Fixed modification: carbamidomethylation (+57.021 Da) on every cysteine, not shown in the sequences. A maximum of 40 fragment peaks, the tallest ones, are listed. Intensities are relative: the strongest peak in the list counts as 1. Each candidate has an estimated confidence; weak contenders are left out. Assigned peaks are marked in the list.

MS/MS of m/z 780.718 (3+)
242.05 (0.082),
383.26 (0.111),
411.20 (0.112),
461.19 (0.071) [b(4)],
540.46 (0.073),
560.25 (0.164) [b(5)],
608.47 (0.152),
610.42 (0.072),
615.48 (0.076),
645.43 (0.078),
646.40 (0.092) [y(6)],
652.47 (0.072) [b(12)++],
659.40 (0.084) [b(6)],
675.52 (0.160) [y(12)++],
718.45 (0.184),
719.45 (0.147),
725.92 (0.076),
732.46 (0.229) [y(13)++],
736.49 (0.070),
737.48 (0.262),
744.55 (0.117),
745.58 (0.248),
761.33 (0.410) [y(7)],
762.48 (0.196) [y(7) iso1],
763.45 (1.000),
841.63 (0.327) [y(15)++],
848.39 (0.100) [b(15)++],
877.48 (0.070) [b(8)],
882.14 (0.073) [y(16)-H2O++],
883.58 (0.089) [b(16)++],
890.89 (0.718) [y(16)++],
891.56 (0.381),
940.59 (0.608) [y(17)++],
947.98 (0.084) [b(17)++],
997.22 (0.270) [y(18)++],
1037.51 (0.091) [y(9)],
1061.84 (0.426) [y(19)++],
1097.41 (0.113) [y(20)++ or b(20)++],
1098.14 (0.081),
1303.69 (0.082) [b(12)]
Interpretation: FAELVVMSNPSKFEDAEDIAK (very high)
Mods: none | Molecular formula: C104H162N24O35S | Calculated monoisotopic mass: 2339.1355 Da | Explained intensity: 58% | Bond coverage: 12 of 20 | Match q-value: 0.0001 | Taxon: Staphylococcus aureus | Measured neutral mass: 2339.132 Da

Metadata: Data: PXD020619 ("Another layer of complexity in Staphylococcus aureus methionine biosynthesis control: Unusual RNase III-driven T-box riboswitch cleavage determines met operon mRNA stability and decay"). In terms of species, the sample is from Staphylococcus aureus subsp. aureus str. Newman. Protease used: trypsin. For these spectra the fragmentation method was CID. Expect fragment mass errors of up to 0.5 m/z.